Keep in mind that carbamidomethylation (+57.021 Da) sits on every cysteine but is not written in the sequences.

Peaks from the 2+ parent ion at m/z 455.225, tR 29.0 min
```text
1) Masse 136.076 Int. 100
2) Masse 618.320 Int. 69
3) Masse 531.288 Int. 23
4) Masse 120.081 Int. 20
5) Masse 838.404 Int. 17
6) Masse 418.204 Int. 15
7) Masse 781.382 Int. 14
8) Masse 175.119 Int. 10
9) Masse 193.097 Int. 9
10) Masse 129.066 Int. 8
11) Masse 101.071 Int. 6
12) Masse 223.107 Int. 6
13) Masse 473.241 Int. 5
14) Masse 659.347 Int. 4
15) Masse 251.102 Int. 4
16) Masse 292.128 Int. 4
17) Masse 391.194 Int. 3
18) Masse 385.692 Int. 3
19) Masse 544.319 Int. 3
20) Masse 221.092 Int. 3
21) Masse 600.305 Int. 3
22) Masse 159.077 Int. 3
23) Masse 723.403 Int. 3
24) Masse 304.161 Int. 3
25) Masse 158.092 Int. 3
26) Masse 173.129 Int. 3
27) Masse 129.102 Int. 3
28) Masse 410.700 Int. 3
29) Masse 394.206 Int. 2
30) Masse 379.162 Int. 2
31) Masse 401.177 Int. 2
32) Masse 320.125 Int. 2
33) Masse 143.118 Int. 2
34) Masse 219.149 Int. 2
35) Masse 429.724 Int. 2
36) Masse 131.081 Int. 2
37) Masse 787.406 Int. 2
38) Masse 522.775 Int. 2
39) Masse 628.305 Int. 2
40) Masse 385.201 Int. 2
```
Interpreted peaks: 101.071 is a2, 129.066 is b2, 136.076 is imm. Y, 158.092 is y1-NH3, 175.119 is y1, 193.097 is internal GY-CO, 221.092 is internal GY, 223.107 is internal YS-CO, 251.102 is internal YS, 292.128 is b3, 304.161 is y2, 379.162 is b4, 391.194 is y6++, 401.177 is y3-NH3, 410.700 is y7-H2O++, 418.204 is y3, 531.288 is y4, 600.305 is y5-H2O, 618.320 is y5, 781.382 is y6, 838.404 is y7
Assignment: AGYSLNER
Conf.: 99%
Other possibilities: none close
Mods: none; Calculated monoisotopic mass: 908.4352 Da; Share of listed intensity explained: 82%; Backbone bonds with an ion: 7 of 7; Protein match: GrpE protein homolog (Mp_7g19490, A0AAF6C1G5); Location: 287-294; Neutral mass: 908.435 Da

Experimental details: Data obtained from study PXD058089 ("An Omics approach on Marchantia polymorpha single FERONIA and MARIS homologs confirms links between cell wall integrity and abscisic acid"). Species sampled: Marchantia polymorpha. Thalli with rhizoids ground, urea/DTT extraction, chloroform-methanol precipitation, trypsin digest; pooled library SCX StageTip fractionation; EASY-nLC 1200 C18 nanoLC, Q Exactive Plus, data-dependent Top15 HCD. Sample details: run type: fraction series; material: thallus with rhizoids; pooled conditions: Tak-1, Tak-2, Mpfer-1, Mpmri-1; extract: strong cation exchange fractionation; fraction: SCX fraction 7. Digestion: trypsin. Peptides were fragmented with HCD and the spectra were recorded on Q Exactive Plus.